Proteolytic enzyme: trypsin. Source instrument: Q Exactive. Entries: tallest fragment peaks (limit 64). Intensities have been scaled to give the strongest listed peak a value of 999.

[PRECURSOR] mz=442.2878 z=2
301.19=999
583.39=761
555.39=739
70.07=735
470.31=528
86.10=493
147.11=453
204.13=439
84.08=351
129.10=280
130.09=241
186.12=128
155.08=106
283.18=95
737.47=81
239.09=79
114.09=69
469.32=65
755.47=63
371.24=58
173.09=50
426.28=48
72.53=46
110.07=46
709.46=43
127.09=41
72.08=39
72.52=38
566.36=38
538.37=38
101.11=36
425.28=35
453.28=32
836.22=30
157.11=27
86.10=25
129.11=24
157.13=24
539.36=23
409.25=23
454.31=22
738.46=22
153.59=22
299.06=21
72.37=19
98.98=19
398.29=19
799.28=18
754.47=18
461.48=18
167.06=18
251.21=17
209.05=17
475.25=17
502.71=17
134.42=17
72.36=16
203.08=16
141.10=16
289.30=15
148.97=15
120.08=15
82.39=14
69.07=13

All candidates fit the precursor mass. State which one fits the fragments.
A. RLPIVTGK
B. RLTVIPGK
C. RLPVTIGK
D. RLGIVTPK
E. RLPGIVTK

B

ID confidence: high, 99%
Peak annotations:
70.07: Imm-P
72.08: Imm-V
84.08: Imm-K-NH3
86.10: Imm-L/I
101.11: Imm-K
127.09: internal-PG-CO
129.10: y1-H2O
129.11: a1
130.09: y1-NH3
147.11: y1
155.08: internal-PG
186.12: y2-H2O
204.13: y2
283.18: y3-H2O
301.19: y3
371.24: b3
453.28: b4-NH3
470.31: b4
555.39: a5
566.36: b5-NH3
583.39: b5
709.46: y7-H2O
737.47: b7